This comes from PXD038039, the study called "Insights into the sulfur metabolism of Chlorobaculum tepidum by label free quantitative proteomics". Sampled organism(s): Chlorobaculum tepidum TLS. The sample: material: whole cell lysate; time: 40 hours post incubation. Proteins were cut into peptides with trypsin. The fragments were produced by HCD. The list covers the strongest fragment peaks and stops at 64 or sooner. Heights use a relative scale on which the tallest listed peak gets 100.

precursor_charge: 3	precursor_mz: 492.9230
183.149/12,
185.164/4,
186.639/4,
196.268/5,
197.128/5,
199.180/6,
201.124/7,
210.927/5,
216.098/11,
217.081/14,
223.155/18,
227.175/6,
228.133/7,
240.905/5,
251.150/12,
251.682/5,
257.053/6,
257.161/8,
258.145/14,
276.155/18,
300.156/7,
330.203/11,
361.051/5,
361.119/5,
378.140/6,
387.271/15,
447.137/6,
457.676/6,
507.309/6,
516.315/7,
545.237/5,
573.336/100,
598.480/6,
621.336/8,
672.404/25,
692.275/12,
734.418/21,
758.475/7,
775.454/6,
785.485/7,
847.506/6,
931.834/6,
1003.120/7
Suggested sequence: LNEMGM(+15.99)LVGEIVR
Confidence in the match: 80%
Lower-ranked matches: LNEM(+15.99)GMLVGEIVR - 15%
Same sequence; the site is what is uncertain.
Organism: Chlorobaculum tepidum; Neutral mass: 1475.747 Da
Peak labels (top candidate): 228.133 = b2; 257.161 = y2-NH3; 300.156 = int GEI; 387.271 = y3; 516.315 = y4; 545.237 = b5; 573.336 = y5; 672.404 = y6; 692.275 = b6; 785.485 = y7